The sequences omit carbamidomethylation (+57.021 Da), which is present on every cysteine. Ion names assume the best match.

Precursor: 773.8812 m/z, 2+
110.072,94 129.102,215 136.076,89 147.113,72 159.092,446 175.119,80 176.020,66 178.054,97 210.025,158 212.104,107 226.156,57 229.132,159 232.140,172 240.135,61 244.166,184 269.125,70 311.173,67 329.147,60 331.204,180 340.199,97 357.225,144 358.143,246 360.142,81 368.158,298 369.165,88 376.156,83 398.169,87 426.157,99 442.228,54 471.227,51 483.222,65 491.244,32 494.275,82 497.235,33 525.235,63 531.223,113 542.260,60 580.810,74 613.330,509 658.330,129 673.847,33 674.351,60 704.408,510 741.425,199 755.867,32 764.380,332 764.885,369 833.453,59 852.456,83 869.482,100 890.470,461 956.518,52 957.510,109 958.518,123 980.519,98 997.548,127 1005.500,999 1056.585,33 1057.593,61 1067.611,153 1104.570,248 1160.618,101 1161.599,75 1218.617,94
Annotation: 175.12 is y1 +R, 232.14 is y2 +G, 331.20 is y3 +V, 494.28 is y4 +Y, 704.41 is y6 +PL, 833.45 is y7 +E, 890.47 is y8 +G, 1005.50 is y9 +D, 1104.57 is y10 +V, 1218.62 is y11 +N, 658.33 is y12²⁺ +P, 329.15 is b4, 542.26 is b6 +NV, 426.16 is b5-NH3, 525.24 is b6-NH3, 764.89 is precursor-H2O²⁺, 269.13 is GPN internal, 311.17 is PNV internal, 483.22 is PNVDG internal, 136.08 is Imm-Y
Call: SSGPNVDGEPLYVGR (99%)
Elemental formula: C66H103N19O24; Calculated mass: 1545.7423 Da; Precursor error: +3.6 ppm; Explained intensity: 42%; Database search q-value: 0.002; Species: Drosophila melanogaster; Specificity: one end was not made by the enzyme

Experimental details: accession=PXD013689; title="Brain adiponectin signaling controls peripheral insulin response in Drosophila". Sampled organism(s): Drosophila melanogaster. The sample: material: whole larvae lysate; extract: anti-Myc immunoprecipitation. Proteolytic enzyme: trypsin. The experiment used Q Exactive as its mass spectrometer.